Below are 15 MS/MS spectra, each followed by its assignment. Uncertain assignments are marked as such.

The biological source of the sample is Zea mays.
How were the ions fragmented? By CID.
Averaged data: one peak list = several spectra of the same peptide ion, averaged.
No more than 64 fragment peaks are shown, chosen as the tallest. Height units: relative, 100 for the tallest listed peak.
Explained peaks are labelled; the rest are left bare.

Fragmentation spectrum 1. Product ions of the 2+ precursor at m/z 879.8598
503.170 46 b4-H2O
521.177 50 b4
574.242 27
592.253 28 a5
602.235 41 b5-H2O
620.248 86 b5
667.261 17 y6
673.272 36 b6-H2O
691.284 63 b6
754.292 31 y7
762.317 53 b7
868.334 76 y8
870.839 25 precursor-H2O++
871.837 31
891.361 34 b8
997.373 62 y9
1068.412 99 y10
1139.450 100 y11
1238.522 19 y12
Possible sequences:
#1 EFEDVAAENSDC[+57.0215]SSAK (0.90)

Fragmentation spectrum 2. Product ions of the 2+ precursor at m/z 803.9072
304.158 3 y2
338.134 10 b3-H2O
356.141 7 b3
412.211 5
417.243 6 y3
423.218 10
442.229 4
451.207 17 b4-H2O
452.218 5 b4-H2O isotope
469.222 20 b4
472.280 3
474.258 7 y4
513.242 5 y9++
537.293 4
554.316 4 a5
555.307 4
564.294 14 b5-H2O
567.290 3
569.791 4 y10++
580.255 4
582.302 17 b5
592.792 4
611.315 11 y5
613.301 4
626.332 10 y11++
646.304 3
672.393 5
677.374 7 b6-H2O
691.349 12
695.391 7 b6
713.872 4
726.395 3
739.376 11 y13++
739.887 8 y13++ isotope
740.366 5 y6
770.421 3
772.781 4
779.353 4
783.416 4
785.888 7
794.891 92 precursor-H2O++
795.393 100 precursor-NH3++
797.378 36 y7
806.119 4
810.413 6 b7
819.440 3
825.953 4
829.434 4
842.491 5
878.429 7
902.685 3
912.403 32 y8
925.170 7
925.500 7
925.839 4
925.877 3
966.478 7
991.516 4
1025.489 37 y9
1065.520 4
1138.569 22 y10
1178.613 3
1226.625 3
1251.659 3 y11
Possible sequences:
#1 EPEILLDGEHGIER (0.99)

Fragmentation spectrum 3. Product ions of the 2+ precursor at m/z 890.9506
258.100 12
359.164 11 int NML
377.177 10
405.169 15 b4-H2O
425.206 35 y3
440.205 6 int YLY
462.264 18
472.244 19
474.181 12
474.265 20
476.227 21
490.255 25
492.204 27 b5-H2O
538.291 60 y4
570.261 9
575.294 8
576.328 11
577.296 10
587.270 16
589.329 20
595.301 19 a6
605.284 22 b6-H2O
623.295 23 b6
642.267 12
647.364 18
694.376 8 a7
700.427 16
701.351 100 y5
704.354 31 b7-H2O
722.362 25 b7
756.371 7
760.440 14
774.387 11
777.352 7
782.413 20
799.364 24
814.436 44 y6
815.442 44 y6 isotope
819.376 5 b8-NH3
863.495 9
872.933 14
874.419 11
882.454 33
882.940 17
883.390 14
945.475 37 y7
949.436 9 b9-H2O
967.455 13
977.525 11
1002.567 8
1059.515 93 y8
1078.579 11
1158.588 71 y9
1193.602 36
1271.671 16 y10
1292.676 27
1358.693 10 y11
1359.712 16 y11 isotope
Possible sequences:
#1 FSSTSLVNMLYLYSR (0.99)

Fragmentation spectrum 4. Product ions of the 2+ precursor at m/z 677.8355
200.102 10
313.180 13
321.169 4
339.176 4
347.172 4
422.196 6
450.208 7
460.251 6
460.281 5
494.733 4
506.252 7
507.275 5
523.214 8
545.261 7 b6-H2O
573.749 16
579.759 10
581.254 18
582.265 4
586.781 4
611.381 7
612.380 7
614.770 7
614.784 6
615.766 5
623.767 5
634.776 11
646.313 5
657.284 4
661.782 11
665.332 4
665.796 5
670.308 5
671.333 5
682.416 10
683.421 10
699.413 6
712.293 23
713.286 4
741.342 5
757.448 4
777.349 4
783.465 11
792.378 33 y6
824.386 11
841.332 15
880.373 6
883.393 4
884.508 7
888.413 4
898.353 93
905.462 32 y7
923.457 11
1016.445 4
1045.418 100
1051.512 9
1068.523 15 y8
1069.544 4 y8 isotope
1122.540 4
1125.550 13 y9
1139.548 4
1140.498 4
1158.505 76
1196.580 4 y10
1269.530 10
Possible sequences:
#1 GTAGYLDPEYLR (0.90)

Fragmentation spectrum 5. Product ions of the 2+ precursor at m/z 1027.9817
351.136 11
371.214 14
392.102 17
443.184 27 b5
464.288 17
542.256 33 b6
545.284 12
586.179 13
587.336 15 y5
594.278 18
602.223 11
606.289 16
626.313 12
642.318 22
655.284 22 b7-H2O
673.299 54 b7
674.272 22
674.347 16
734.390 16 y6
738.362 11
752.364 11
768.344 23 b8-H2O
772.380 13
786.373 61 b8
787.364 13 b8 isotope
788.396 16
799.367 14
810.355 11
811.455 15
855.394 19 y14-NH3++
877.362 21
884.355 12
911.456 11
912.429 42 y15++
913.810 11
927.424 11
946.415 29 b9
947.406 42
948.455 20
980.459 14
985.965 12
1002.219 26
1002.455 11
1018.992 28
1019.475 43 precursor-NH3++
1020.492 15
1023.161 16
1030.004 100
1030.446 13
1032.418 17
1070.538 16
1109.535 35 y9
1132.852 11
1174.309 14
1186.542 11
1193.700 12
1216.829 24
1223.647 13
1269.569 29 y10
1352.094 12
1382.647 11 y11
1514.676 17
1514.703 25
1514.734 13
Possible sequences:
#1 GSSPNVMIC[+57.0215]PYDFPLTEK (0.90)

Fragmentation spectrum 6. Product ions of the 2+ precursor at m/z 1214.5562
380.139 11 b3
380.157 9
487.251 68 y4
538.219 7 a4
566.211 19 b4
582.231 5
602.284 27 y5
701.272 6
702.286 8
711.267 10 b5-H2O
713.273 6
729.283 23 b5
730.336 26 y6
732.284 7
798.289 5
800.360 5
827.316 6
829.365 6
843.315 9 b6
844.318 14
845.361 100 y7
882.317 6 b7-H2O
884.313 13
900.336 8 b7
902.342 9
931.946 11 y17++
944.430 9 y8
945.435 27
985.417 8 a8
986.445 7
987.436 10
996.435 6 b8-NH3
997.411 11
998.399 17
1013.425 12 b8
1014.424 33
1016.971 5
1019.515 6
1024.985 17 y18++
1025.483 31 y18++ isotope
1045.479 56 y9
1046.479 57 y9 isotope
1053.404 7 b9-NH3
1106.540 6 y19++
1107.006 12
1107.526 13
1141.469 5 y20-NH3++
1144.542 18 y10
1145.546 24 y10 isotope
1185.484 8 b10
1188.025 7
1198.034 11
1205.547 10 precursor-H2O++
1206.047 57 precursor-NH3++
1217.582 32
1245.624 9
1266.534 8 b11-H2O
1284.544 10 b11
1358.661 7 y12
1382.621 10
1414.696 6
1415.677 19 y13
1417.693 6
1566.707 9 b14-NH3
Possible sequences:
#1 ESYWYNGIGN[+0.9840]VVTVDQDPNTR (0.80)
#2 ESYWYN[+0.9840]GIGNVVTVDQDPNTR (0.20)
Localization is not certain.

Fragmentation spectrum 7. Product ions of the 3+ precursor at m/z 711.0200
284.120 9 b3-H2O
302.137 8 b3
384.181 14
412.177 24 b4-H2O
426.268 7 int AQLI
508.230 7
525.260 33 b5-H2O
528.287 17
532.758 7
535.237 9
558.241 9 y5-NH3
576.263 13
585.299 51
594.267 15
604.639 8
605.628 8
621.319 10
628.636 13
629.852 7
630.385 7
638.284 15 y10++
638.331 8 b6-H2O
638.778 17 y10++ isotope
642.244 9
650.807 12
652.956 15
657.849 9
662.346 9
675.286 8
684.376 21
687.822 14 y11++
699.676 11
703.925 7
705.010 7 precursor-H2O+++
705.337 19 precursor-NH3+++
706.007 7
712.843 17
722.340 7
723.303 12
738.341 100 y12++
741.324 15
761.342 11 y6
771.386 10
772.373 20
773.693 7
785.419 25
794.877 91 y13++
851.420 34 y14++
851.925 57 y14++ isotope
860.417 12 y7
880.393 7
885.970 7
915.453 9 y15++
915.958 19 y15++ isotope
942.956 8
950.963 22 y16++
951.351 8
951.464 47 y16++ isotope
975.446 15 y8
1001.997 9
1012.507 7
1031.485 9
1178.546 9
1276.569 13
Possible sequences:
#1 ETAQLITVYHDVWQQGDK (0.99)

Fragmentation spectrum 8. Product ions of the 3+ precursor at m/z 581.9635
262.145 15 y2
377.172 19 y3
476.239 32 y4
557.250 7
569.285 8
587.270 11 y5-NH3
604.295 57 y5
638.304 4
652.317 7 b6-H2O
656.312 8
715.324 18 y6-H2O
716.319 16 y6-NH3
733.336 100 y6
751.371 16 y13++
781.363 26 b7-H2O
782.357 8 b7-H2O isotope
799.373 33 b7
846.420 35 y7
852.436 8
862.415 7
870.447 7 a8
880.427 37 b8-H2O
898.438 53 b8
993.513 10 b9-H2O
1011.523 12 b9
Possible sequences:
#1 ELSKPDEVIEQVDSR (0.99)

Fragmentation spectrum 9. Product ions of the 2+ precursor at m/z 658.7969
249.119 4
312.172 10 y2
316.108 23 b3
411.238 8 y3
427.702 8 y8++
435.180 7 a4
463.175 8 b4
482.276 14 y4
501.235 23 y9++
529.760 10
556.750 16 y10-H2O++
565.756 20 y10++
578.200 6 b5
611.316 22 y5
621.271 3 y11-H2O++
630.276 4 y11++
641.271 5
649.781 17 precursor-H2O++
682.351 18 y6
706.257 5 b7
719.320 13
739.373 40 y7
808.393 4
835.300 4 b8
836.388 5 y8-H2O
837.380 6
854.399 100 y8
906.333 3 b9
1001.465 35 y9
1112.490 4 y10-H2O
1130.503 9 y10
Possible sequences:
#1 GEEFN[+0.9840]GAEAVHR (0.99)

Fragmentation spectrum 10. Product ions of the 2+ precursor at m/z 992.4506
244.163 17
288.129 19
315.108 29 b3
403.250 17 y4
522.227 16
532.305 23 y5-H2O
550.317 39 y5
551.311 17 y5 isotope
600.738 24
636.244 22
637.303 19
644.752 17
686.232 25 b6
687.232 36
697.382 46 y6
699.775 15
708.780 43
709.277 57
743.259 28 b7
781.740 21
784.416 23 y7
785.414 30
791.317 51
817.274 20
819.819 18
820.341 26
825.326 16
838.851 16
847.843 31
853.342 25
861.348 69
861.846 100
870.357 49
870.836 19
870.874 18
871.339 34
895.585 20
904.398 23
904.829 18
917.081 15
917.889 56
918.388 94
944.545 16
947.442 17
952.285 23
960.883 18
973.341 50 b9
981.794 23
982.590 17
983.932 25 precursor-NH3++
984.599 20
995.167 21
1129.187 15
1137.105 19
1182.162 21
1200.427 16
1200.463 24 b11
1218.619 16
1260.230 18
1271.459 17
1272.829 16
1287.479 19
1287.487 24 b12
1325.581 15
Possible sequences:
#1 GPC[+57.0215]PNC[+57.0215]GTENLSFFGTIL (0.90)

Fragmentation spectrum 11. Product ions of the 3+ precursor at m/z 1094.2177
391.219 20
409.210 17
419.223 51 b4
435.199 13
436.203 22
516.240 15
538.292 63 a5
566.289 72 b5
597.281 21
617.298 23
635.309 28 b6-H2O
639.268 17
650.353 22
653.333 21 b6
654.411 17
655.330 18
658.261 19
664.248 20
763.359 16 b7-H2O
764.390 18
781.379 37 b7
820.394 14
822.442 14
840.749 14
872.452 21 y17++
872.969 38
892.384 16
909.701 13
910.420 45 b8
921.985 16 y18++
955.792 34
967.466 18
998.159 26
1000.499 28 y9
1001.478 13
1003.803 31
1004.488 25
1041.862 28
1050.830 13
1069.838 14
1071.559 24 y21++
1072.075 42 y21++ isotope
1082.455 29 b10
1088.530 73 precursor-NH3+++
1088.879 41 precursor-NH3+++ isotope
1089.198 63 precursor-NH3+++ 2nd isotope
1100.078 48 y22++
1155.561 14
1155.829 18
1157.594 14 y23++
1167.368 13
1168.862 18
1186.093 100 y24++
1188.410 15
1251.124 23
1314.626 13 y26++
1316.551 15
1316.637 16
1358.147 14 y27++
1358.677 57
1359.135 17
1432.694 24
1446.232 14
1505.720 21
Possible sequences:
#1 GTIFFSQEGDGPTTVTGSISGLKPGLHGFHVH (0.90)

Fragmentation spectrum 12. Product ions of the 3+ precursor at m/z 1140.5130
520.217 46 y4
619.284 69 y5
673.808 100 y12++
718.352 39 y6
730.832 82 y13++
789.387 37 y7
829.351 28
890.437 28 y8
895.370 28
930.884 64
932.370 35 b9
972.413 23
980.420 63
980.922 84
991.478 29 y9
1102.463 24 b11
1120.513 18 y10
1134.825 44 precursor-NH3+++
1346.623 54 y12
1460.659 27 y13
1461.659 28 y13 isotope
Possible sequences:
#1 GNWGTATDEGLEQDTVDAVNPEETTAVVEDEK (0.90)

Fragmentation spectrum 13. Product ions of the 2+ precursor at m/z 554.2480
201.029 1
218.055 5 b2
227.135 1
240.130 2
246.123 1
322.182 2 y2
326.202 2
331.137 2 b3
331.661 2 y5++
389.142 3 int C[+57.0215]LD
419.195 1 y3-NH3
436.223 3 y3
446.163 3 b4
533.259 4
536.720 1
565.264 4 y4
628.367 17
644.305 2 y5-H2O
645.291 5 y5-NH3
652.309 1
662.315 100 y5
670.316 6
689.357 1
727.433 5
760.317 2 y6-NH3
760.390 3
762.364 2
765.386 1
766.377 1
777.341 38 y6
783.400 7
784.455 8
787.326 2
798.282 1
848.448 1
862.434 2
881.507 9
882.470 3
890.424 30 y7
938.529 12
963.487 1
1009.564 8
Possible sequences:
#1 GC[+57.0215]LDPENFR (0.99)

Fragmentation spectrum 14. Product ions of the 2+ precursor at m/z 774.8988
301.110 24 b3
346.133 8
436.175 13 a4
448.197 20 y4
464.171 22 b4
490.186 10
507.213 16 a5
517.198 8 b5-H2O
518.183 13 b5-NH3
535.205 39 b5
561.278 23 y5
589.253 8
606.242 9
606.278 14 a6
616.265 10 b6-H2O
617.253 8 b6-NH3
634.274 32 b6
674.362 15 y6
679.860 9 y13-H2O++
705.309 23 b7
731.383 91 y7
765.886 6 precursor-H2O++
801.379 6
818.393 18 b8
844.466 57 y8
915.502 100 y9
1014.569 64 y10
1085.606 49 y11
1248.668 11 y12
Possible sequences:
#1 GDQYAVALGLLDEGK (0.99)

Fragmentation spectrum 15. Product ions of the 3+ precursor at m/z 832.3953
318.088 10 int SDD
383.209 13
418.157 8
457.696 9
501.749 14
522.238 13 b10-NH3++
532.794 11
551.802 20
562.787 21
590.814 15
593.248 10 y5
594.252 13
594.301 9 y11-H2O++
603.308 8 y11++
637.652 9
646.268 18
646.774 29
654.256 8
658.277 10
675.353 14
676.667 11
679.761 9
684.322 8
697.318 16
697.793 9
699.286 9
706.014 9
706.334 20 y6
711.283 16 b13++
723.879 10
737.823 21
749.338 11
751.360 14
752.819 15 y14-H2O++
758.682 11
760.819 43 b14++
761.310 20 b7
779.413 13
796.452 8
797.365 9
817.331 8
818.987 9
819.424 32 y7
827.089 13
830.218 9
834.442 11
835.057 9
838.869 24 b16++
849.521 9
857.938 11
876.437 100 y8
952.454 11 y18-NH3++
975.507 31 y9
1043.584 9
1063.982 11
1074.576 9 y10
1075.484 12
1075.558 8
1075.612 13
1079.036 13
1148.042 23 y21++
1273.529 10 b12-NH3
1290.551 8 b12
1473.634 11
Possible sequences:
#1 EAMDKGELVSDDMVVGIIDEAMK (0.90)